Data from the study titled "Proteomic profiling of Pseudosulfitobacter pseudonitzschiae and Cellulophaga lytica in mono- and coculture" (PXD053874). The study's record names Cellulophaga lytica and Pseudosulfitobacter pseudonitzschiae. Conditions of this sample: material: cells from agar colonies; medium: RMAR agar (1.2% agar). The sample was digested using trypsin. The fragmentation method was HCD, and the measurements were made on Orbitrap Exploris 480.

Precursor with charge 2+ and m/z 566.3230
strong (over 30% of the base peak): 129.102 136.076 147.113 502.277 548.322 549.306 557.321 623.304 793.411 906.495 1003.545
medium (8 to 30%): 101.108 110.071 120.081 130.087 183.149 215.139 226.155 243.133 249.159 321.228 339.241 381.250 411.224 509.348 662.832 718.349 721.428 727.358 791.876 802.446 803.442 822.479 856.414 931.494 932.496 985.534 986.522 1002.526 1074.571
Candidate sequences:
- KPIGIPDTYK	confident, 99%
Modified residues: none; Explained intensity: 68%; Bond coverage: 7 of 9; Species: Cellulophaga lytica; Measured neutral mass: 1130.631 Da
Peaks accounted for: 101.108 = a1; 129.102 = y1-18; 130.087 = y1-17; 136.076 = Y immonium; 147.113 = y1; 226.155 = b2; 321.228 = b3-18; 339.241 = b3; 381.250 = internal PIGI; 411.224 = y3; 502.277 = y9^2+; 509.348 = b5; 557.321 = precursor-18^2+; 623.304 = y5; 721.428 = b7; 793.411 = y7; 822.479 = b8; 906.495 = y8; 985.534 = b9; 986.522 = y9-17; 1003.545 = y9